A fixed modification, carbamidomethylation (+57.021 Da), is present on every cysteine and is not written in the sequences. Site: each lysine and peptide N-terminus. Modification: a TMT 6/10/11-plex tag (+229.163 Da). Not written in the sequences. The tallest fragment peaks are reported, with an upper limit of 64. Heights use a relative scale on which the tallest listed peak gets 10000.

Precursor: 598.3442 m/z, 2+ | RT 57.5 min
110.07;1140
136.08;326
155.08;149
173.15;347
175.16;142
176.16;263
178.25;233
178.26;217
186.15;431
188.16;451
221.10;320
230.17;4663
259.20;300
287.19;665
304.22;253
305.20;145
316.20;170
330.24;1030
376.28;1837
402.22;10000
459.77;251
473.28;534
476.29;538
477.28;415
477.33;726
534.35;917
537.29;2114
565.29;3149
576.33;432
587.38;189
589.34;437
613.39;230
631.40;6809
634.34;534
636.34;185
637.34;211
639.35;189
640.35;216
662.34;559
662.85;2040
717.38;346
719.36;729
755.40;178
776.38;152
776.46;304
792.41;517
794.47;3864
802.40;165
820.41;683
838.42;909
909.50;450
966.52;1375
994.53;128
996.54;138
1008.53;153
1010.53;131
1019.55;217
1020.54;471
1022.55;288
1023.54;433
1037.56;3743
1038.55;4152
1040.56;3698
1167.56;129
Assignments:
136.08: immonium Y
155.08: int(PG)
230.17: tag ion
259.20: a1
287.19: b1
316.20: y4++
376.28: y1
402.22: b2
477.33: y2
534.35: y3
537.29: a3
565.29: b3
589.34: p-H2O++
613.39: y4-H2O
631.40: y4
662.34: b4
719.36: b5
776.46: y5-H2O
792.41: a6
794.47: y5
802.40: b6-H2O
820.41: b6
909.50: y6
Possible peptides:
  GDYPGTK: 99%
Modified residues: only the fixed ones; Explained intensity: 59%; Protein match: Electron-transferring-flavoprotein dehydrogenase (Dhaf_2774, B8FX79); Residues: 35-41; Measured neutral mass: 1194.674 Da

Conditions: Species: Desulfitobacterium hafniense DCB-2. Experimental condition: strain: DCB-2; material: cells; extract: OFF-Gel peptide fraction; fraction: 02. The proteins underwent trypsin digestion. The fragmentation method was HCD, and the measurements were made on Orbitrap Fusion Lumos.